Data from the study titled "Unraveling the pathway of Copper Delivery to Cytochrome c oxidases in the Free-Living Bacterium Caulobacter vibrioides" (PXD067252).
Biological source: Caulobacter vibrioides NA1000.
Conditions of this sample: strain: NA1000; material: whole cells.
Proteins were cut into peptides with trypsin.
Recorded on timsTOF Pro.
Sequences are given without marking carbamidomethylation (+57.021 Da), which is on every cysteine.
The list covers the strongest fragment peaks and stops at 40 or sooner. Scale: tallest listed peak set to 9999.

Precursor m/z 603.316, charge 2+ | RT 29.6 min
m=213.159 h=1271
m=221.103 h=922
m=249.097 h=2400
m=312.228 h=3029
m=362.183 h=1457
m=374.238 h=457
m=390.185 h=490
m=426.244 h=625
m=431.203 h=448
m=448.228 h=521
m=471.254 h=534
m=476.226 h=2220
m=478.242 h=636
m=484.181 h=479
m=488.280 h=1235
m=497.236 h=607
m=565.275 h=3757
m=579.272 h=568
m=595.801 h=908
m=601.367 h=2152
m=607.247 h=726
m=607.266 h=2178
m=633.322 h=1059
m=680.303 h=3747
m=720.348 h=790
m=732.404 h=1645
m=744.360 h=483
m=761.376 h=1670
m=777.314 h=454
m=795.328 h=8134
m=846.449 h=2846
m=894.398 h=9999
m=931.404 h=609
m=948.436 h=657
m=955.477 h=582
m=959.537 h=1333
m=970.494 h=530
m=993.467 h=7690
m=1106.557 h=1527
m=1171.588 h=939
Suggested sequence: VLVVDDSATMR
Conf.: near certain, 99%
Mods: none
Explained intensity: 57%
Bond coverage: 7 of 10
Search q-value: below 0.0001
Taxon: Caulobacter vibrioides
Measured neutral mass: 1204.617 Da
Interpreted peaks: b2+ 213.159 | b3+ 312.228 | y3-NH3+ 390.185 | y4+ 478.242 | y9++ 497.236 | y5+ 565.275 | y6+ 680.303 | y7-H2O+ 777.314 | y7+ 795.328 | y8+ 894.398 | y9+ 993.467 | y10+ 1106.557